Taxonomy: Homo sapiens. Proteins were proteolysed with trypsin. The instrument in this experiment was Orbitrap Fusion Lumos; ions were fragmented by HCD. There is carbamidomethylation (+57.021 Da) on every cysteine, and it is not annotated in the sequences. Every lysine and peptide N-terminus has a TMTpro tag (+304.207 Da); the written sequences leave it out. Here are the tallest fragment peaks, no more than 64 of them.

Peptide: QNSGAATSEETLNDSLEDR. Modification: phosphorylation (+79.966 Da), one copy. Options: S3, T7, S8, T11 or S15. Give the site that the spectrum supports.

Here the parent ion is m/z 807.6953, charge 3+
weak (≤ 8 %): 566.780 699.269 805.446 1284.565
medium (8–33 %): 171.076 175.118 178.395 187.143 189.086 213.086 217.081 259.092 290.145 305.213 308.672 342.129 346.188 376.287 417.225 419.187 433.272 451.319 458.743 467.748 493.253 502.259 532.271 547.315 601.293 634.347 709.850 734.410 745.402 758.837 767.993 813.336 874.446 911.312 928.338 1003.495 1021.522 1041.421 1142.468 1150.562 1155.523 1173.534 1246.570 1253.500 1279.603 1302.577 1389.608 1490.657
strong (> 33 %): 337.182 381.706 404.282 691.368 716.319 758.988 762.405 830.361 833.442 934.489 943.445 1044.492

The modification is located at S15, i.e. QNSGAATSEETLNDS[+79.9663]LEDR. The ions y5 at 699.269, y7 at 928.338 and y8 at 1041.421 fit S15 and not T11. On the basis of y7 at 928.338, y8 at 1041.421 and y9 at 1142.468, the site that fits is S15, not S8. S15, not T7, is consistent with y7 at 928.338, b7 at 934.489 and y9 at 1142.468.

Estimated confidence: very high, 99%
Annotation: internal-TS-H2O 171.076, y1 175.118, internal-TS 189.086, internal-SE 217.081, internal-EE 259.092, y2 290.145, tag ion 305.213, y3 419.187, b1 433.272, y4 532.271, b2 547.315, y5-H3PO4 601.293, b3 634.347, b4 691.368, y5 699.269, y6-H3PO4 716.319, a5 734.410, b5 762.405, a6 805.446, y7-H3PO4 830.361, b6 833.442, y7-NH3 911.312, y7 928.338, b7 934.489, y8-H3PO4 943.445, b8 1021.522, y8 1041.421, y9-H3PO4 1044.492, y9 1142.468, b9 1150.562, y10-H3PO4 1173.534, y10-H2O 1253.500, b10 1279.603, y11-H3PO4 1302.577, y12-H3PO4 1389.608, y13-H3PO4 1490.657